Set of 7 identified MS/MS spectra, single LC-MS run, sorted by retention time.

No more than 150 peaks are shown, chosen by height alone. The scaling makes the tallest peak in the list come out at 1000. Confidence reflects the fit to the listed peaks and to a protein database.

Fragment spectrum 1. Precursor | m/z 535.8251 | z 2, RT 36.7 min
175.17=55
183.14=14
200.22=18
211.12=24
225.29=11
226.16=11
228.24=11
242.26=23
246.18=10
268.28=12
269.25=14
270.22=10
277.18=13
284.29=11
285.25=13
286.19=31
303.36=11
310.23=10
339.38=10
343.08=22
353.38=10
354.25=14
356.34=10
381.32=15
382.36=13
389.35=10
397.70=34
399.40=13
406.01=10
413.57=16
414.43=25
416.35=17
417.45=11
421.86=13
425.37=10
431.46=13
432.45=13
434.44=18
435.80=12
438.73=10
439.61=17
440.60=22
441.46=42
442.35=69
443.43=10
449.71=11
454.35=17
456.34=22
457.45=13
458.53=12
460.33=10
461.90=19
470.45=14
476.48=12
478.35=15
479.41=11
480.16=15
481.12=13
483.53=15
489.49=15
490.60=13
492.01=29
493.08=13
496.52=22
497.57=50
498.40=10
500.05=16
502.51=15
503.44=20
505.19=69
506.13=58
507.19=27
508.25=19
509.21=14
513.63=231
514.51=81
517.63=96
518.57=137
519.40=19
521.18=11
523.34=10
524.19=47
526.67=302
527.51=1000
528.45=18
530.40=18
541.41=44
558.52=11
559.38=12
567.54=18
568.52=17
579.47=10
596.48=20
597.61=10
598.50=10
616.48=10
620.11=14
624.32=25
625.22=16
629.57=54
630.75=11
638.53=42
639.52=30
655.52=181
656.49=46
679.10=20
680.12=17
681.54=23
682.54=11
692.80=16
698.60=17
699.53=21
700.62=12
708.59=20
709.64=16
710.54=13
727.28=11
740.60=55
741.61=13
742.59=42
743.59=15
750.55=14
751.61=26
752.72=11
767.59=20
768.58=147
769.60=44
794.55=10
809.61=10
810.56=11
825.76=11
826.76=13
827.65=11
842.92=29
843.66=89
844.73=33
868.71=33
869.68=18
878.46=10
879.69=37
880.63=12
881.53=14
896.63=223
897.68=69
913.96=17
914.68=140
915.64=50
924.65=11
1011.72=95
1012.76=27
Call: RATLVNLQR
Estimated probability: 0.99
Competing matches: none in contention
Modifications: none | Formula: C45H83N17O13 | Monoisotopic mass: 1069.6356 Da | From protein: Cell division protein SepF (sepF, A6QG89) | Taxon: Staphylococcus aureus | Precursor neutral mass: 1069.636 Da | Stretches of unproven order: none
Fragment ions: 526.67: parent-H2O++ | 896.63: b8 | 655.52: b6 | 768.58: b7 | 914.68: y8 | 843.66: y7 | 442.35: b4 | 740.60: a7 | 175.17: y1 | 629.57: y5 | 915.64: y8 isotope | 656.49: b6 isotope | 541.41: b5 | 769.60: b7 isotope | 638.53: b6-NH3 | 742.59: y6 | 879.69: b8-NH3 | 844.73: y7 isotope | 286.19: y2-NH3 | 751.61: b7-NH3 | 414.43: a4 | 743.59: y6 isotope | 880.63: b8-NH3 isotope | 630.75: y5 isotope | 752.72: b7-NH3 isotope | 443.43: b4 isotope

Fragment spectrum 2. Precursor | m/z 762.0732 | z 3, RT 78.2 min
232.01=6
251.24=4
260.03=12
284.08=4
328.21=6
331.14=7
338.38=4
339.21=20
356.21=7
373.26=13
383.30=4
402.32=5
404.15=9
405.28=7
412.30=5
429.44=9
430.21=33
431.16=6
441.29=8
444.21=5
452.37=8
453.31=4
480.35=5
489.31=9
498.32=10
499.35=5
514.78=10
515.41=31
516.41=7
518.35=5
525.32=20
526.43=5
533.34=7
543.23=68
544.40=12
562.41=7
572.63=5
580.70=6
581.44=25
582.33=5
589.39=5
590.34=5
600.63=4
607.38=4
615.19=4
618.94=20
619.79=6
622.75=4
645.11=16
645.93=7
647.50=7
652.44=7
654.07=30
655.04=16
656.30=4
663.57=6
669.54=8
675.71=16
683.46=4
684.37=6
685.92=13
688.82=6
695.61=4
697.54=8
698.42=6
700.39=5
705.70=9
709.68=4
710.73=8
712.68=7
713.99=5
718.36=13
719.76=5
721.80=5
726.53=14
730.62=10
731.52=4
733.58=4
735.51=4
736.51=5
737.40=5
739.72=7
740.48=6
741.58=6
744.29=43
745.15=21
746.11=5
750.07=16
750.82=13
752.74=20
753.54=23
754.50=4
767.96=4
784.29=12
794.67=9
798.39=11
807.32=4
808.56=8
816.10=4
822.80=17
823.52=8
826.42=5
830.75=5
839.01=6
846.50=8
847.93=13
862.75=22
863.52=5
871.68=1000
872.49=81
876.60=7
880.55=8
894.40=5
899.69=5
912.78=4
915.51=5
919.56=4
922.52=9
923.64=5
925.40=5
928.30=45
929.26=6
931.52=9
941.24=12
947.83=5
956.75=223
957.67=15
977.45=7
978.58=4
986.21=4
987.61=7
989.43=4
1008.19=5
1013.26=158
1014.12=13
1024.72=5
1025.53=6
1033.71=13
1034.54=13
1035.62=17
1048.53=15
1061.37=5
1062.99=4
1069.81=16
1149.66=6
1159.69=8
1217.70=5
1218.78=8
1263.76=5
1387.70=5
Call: C[+57.0215]VIGLPGGC[+57.0215]PLGPRPIDQHIK
Estimated probability: 0.99
Competing matches: none in contention
Modifications: carbamidomethylation on C1 and carbamidomethylation on C9 | Formula: C100H166N30O27S2 | Monoisotopic mass: 2283.1980 Da | From protein: UDP-N-acetylglucosamine 1-carboxyvinyltransferase 2 (murA2, P65456) | Taxon: Staphylococcus aureus | Precursor neutral mass: 2283.198 Da | Stretches of unproven order: C1-I3, P6-P15, I16-K21
Fragment ions: 871.68: y16++ | 956.75: y18++ | 1013.26: y19++ or b19++ | 543.23: b5 | 928.30: y17++ | 430.21: b4 | 515.41: a5 | 753.54: y6 | 862.75: y16-H2O++ | 544.40: b5 isotope | 431.16: b4 isotope | 754.50: y6 isotope

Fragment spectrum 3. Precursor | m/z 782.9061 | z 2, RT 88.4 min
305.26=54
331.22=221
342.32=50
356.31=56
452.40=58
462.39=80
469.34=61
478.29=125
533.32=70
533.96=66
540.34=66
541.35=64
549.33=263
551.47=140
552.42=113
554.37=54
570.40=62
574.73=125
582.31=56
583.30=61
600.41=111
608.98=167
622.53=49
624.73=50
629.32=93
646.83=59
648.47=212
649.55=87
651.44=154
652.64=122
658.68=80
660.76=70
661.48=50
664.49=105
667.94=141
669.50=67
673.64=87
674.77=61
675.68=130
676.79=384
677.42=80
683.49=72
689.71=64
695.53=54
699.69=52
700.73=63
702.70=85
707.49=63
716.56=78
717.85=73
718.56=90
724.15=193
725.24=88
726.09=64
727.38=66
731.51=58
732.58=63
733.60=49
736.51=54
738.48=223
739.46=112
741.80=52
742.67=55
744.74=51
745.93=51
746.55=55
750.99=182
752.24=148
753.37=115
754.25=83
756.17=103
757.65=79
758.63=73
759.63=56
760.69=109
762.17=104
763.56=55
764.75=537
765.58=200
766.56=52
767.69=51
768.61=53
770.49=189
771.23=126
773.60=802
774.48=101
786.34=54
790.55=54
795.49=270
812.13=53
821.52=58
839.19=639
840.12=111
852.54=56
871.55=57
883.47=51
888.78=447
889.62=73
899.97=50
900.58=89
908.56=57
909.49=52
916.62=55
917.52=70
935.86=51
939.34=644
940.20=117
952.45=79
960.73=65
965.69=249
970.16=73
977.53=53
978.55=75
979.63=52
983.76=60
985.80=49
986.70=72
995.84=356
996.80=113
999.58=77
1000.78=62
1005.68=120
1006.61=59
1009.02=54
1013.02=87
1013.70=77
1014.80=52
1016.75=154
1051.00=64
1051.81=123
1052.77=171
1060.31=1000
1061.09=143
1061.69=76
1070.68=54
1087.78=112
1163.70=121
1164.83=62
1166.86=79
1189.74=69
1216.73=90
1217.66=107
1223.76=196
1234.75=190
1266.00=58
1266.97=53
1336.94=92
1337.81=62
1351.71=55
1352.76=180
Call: VIEGNSGLFVAM[+15.9949]PSK
Estimated probability: 0.99
Competing matches: none in contention
Modifications: oxidation on M12 | Formula: C69H113N17O22S | Monoisotopic mass: 1563.7967 Da | From protein: Putative septation protein SpoVG (spoVG, A6QEF1) | Taxon: Staphylococcus aureus | Precursor neutral mass: 1563.798 Da | Stretches of unproven order: V1-I2, G4-N5, P13-K15
Fragment ions: 773.60: parent-H2O++ | 676.79: y13++ | 795.49: y7 | 549.33: y5 | 965.69: y9 | 331.22: y3 | 648.47: y6 | 1223.76: y12 | 1234.75: b12 | 770.49: b8 | 1352.76: y13 | 1052.77: y10 | 1016.75: b10 | 478.29: y4 | 1087.78: b11 | 600.41: b6 | 1217.66: b12-NH3 | 1216.73: b12-H2O | 900.58: b9-NH3 | 649.55: y6 isotope | 917.52: b9 | 583.30: b6-NH3 | 908.56: y8 | 582.31: b6-H2O | 1070.68: b11-NH3 | 342.32: b3

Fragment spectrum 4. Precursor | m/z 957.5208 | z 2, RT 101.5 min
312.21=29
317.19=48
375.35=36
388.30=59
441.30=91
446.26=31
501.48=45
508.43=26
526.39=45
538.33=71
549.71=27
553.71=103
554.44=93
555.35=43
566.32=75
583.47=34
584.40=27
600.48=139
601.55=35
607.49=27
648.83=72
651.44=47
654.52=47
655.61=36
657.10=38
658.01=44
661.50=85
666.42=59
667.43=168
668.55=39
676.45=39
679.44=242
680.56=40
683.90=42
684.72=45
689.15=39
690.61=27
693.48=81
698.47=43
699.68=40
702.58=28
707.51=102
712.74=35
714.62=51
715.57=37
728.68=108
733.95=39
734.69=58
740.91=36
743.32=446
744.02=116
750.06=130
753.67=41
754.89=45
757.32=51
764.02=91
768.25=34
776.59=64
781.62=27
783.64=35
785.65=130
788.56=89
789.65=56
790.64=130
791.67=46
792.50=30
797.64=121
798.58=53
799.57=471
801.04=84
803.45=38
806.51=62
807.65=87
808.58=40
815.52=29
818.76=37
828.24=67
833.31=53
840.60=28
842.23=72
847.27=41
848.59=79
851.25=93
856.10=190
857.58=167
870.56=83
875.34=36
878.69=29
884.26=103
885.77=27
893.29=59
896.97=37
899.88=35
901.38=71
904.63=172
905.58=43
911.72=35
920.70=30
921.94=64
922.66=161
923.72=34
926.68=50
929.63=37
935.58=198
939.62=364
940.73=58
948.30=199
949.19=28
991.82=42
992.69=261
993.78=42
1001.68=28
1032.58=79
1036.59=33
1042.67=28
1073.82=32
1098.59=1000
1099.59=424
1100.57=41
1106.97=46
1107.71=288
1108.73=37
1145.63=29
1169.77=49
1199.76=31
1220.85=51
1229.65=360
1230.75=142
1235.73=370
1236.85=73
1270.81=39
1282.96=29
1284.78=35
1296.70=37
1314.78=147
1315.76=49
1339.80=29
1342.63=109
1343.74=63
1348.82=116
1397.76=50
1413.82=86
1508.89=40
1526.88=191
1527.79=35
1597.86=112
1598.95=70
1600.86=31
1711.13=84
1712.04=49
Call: TVLDHLKDGGYDVIAIGK
Estimated probability: 0.99
Competing matches: none in contention
Modifications: none | Formula: C86H140N22O27 | Monoisotopic mass: 1913.0258 Da | From protein: Phosphopentomutase (deoB, A6QDC3) | Taxon: Staphylococcus aureus | Precursor neutral mass: 1913.027 Da | Stretches of unproven order: T1-V2, G17-K18
Fragment ions: 799.57: b15++ | 743.32: y14++ | 1235.73: y12 | 1107.71: y11 | 992.69: y10 | 679.44: b6 | 935.58: y9 | 1526.88: b14 | 856.10: b16++ | 904.63: b8-H2O | 857.58: y16++ | 922.66: b8 | 1314.78: b12 | 600.48: y6 | 790.64: b7-NH3 or b15-H2O++ | 1348.82: y13 | 1597.86: b15 | 707.51: b13++ | 554.44: y11++ | 764.02: b14++ | 807.65: b7 | 1413.82: b13 | 661.50: b6-H2O | 801.04: y15++ | 1711.13: b16 | 566.32: b5 | 1236.85: y12 isotope | 538.33: a5 | 1598.95: b15 isotope | 388.30: y4 | 1315.76: b12 isotope | 1712.04: b16 isotope | 651.44: a6 | 501.48: y5 | 993.78: y10 isotope | 808.58: b7 isotope | 1508.89: b14-H2O | 680.56: b6 isotope | 715.57: y7 | 1108.73: y11 isotope | 1296.70: b12-H2O | 1527.79: b14 isotope | 601.55: y6 isotope | 583.47: y6-NH3 | 923.72: b8 isotope | 1036.59: b10 | 1199.76: b11 | 1600.86: y15 | 878.69: y8

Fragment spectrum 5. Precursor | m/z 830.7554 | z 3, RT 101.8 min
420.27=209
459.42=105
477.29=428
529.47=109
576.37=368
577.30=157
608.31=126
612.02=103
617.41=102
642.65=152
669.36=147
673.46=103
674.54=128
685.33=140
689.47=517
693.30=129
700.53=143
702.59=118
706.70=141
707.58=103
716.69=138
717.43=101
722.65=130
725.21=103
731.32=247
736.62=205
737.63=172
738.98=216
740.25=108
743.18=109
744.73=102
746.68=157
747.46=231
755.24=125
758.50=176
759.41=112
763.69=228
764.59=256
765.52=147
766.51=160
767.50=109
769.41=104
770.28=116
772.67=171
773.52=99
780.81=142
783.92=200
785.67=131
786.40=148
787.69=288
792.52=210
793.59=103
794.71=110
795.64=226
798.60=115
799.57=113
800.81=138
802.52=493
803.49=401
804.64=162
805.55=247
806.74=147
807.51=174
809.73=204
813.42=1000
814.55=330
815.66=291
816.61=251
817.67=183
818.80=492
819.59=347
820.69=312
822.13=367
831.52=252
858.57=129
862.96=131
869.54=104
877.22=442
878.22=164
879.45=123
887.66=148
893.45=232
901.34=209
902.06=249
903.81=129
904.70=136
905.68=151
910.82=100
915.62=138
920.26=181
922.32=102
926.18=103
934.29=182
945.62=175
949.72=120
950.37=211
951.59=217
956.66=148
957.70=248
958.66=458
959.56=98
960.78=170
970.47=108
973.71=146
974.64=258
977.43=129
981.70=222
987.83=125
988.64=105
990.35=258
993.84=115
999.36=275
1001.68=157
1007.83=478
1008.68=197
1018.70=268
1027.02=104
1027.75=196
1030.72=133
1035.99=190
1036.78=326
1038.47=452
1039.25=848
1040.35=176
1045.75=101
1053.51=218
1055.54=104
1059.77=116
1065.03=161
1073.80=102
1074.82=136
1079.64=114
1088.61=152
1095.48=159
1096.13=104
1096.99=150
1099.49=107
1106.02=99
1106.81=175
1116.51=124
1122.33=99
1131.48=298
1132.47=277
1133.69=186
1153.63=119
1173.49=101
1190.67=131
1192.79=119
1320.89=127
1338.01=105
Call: QAMKDAGLTNSDIDEVILVGGSTR
Estimated probability: 0.99
Competing matches: none in contention
Modifications: none | Formula: C103H176N30O39S | Monoisotopic mass: 2489.2432 Da | From protein: Chaperone protein DnaK (dnaK, A6QHC3) | Taxon: Staphylococcus aureus | Precursor neutral mass: 2489.244 Da | Stretches of unproven order: Q1-I13, G21-R24
Fragment ions: 689.47: y7 | 802.52: y8 | 1007.83: b19++ | 477.29: y5 | 576.37: y6 | 795.64: b15++ | 420.27: y4 | 577.30: y6 isotope | 1030.72: y10 | 673.46: b13++

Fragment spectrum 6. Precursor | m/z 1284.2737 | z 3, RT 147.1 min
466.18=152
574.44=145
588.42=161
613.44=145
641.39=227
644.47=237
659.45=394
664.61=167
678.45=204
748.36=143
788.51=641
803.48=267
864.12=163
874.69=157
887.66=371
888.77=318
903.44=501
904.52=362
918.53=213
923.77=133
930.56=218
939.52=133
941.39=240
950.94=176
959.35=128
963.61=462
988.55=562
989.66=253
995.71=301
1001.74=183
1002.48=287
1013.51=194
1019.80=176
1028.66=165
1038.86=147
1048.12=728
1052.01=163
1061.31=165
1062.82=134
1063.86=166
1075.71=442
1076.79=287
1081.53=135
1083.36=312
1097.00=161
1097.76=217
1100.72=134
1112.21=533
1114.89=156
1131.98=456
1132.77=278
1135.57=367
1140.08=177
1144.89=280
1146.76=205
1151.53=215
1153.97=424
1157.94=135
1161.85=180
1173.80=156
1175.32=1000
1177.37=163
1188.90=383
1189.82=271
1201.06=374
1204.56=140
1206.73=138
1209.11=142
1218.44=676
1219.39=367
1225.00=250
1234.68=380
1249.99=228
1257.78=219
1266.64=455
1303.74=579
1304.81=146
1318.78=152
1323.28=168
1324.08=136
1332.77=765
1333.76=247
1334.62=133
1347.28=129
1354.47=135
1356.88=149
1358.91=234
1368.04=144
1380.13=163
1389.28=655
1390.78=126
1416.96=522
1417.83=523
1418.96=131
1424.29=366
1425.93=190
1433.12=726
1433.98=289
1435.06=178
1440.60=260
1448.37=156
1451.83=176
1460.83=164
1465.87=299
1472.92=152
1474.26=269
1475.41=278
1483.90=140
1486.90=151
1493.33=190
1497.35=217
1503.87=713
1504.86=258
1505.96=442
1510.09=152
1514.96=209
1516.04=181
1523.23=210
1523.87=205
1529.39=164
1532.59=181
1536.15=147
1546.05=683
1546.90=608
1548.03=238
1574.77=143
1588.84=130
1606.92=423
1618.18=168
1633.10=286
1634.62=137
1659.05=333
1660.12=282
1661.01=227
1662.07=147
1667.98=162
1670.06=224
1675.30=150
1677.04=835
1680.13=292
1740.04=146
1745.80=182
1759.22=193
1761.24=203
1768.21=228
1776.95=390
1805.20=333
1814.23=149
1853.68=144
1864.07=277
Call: [-17.0265]-QNHMFFDVEKEDPNYTDVIELDLSTVEASLSGPK
Estimated probability: 0.90
Competing matches: none in contention
Modifications: cyclisation to pyroglutamate on the N-terminus | Formula: C170H256N40O60S | Monoisotopic mass: 3849.7931 Da | From protein: Aconitate hydratase A (acnA, P63433) | Taxon: Staphylococcus aureus | Precursor neutral mass: 3849.799 Da | Stretches of unproven order: Q1-F5, F6-D7, E9-D12, P13-Y15, T16-V18, V26-E27, S29-K34
Fragment ions: 1503.87: b12 | 1546.05: y15 | 1218.44: b20++ | 788.51: y8 or b6 | 1546.90: y15 isotope | 1303.74: y13 | 988.55: y10 | 1417.83: y14 isotope | 1416.96: y14 | 903.44: b7 | 1075.71: y11 | 1153.97: b19++ | 659.45: y7 | 1188.90: y12 | 887.66: y9 | 904.52: b7 isotope | 1659.05: y16 | 1076.79: y11 isotope | 1002.48: b8 | 1660.12: y16 isotope | 1189.82: y12 isotope | 1504.86: b12 isotope | 989.66: y10 isotope | 641.39: b5 | 1532.59: y28++ or b26++ | 1097.00: b18++ | 588.42: y6 | 1304.81: y13 isotope | 939.52: b15++

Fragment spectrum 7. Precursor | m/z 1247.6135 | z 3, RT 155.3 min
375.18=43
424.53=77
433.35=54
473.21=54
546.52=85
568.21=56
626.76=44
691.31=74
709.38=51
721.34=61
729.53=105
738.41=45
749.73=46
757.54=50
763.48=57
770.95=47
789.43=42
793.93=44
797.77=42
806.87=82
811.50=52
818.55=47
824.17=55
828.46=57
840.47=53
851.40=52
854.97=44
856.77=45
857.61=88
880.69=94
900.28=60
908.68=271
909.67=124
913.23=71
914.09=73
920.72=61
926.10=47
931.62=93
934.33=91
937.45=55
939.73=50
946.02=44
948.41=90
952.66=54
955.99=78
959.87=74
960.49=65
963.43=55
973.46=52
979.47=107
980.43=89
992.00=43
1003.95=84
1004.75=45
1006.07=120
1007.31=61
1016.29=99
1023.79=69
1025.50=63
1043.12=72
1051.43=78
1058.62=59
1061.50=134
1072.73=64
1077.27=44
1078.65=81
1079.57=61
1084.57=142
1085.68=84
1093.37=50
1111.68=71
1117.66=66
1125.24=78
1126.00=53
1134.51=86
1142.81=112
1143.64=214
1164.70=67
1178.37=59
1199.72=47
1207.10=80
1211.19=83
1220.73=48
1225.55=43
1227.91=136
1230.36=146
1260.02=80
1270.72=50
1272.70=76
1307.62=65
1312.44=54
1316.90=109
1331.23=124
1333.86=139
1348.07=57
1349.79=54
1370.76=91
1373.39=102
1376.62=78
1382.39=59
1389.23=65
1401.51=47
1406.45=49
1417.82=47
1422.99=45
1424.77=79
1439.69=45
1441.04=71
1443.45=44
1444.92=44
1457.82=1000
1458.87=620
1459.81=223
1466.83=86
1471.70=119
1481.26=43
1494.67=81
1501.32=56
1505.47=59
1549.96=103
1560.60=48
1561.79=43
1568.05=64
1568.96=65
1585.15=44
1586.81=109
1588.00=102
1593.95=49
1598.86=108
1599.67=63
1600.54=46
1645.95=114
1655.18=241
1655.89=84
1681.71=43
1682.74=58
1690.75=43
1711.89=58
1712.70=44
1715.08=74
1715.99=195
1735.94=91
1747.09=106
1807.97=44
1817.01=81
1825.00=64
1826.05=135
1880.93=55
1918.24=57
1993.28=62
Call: HDSIGIDAVAMC[+57.0215]VNDILTTGAEPLYFLDYIATNK
Estimated probability: 0.90
Competing matches: none in contention
Modifications: carbamidomethylation on C12 | Formula: C166H258N40O54S2 | Monoisotopic mass: 3739.8114 Da | From protein: Phosphoribosylformylglycinamidine cyclo-ligase (purM, A6QFS9) | Taxon: Staphylococcus aureus | Precursor neutral mass: 3739.819 Da | Stretches of unproven order: H1-D7, V9-A10, M11-C12, V13-I16, T19-A21, P23-Y25, L27-D28, Y29-I30, A31-K34
Fragment ions: 1457.82: y12 | 1458.87: y12 isotope | 908.68: y16++ | 1655.18: b30++ | 1084.57: y9 | 1645.95: b30-H2O++ | 1142.81: b22++ | 1586.81: y13 | 979.47: b10 | 729.53: y12++ | 1588.00: y13 isotope | 1735.94: y32-H2O++ | 1466.83: y26++ | 1085.68: y9 isotope | 1825.00: b17 | 1711.89: b16 | 963.43: b18++ | 937.45: y8 | 433.35: y4 | 709.38: y6 | 1270.72: b12 | 738.41: b7 | 1712.70: b16 isotope

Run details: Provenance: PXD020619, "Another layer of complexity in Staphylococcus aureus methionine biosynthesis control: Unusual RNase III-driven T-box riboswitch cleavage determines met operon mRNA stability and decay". Biological source: Staphylococcus aureus subsp. aureus str. Newman. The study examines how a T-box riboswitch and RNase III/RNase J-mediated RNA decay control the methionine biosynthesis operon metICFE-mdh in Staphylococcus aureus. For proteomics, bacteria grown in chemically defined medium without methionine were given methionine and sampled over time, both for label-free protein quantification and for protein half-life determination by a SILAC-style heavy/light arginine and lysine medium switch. Cleaved with trypsin. The fragmentation method was CID. MS2 resolution: low (0.5 m/z tolerance).